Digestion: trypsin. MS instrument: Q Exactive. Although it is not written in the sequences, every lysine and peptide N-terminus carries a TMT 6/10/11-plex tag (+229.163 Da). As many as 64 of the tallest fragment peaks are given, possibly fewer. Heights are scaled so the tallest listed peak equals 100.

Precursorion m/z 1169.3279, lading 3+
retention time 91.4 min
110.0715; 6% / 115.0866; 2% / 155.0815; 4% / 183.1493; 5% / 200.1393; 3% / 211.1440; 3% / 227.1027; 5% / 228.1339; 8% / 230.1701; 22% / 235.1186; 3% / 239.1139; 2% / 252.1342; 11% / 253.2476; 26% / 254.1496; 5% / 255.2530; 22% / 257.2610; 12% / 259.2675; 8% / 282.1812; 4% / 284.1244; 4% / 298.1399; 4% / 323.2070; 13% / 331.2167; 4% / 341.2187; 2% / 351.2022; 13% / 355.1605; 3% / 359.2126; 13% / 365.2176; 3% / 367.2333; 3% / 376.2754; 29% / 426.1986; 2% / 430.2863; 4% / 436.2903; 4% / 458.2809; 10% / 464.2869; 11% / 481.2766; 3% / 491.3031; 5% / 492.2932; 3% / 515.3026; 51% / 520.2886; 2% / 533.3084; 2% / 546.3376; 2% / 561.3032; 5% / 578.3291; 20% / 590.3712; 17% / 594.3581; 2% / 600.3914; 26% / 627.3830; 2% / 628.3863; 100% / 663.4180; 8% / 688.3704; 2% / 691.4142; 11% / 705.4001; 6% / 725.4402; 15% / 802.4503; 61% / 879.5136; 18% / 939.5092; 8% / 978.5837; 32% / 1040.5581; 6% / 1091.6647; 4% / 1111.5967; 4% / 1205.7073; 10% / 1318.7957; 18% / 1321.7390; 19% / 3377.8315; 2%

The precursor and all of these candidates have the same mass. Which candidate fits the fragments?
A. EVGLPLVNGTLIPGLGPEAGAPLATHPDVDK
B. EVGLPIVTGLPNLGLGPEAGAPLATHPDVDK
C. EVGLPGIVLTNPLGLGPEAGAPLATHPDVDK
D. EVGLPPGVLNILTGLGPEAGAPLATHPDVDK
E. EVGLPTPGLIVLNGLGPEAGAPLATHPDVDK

Candidate D: EVGLPPGVLNILTGLGPEAGAPLATHPDVDK. The number of matched b and y ions is 14 for A, 14 for B, 14 for C, 19 for D and 14 for E.

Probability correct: 99%
Peak annotations: 628.3863 -> b4, 802.4503 -> y5, 515.3026 -> b3, 978.5837 -> b8, 376.2754 -> y1, 600.3914 -> a4, 230.1701 -> intact tag, 578.3291 -> PPGVLN internal, 1321.7390 -> y10, 879.5136 -> b7, 1318.7957 -> b11, 590.3712 -> y3, 725.4402 -> b5, 351.2022 -> PPGV internal, 359.2126 -> b1, 252.1342 -> PPG internal, 464.2869 -> PPGVL internal, 458.2809 -> b2, 1205.7073 -> b10, 228.1339 -> LN internal, 939.5092 -> y6, 110.0715 -> imm. H, 705.4001 -> y4, 1040.5581 -> y7, 491.3031 -> y2, 254.1496 -> PGV internal, 227.1027 -> PE internal, 183.1493 -> LP-CO internal, 155.0815 -> PG internal, 284.1244 -> GPE internal, 1111.5967 -> y8, 282.1812 -> APL internal, 430.2863 -> a2, 1091.6647 -> b9, 331.2167 -> a1, 298.1399 -> PEA internal, 365.2176 -> GLPP internal, 481.2766 -> PGVLN internal, 200.1393 -> LN-CO internal, 211.1440 -> LP internal, 355.1605 -> GPEA internal, 367.2333 -> VGLP internal, 235.1186 -> HP internal, 594.3581 -> PGVLNI internal, 239.1139 -> TH internal, 341.2187 -> LNI internal, 520.2886 -> PLATH internal, 426.1986 -> PEAGA internal, 688.3704 -> y4-NH3